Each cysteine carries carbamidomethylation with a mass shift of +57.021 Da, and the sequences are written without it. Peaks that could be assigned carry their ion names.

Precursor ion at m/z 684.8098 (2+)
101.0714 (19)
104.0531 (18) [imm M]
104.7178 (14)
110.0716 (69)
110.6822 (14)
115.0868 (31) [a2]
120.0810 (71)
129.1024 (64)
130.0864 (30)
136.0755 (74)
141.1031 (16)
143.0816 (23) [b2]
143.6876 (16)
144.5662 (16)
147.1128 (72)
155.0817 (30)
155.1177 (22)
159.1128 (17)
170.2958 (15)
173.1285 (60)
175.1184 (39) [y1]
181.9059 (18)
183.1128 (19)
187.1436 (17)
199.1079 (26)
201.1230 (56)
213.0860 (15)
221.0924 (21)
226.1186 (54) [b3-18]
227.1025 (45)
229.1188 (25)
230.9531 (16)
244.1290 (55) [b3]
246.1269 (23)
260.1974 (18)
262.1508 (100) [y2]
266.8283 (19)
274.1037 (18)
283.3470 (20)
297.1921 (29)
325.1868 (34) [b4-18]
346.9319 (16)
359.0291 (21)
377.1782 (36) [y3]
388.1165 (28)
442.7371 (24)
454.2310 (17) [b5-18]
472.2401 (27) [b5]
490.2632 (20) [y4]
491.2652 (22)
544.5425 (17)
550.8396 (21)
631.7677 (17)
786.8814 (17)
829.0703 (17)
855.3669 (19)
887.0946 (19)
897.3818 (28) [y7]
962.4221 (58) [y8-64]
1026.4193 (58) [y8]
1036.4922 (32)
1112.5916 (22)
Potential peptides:
- AATVEEM[Oxidation]MLDSR: moderate
- AATVEEMM[Oxidation]LDSR: very low
From protein: phosphoethanolamine N-methyltransferase (pmt, A0A8C4GPJ6); Residues: 15-26; Species: Dicentrarchus labrax; Neutral mass: 1367.605 Da

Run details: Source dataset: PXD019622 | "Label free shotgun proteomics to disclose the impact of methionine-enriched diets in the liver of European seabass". The sample was obtained from Dicentrarchus labrax. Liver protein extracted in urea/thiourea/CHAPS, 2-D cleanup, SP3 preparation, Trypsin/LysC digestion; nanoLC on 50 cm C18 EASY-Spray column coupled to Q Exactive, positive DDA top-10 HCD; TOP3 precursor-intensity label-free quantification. Sample conditions: material: liver; time: 85 days of feeding. The protein sample was treated with trypsin for digestion. Note that the instrument was Q Exactive.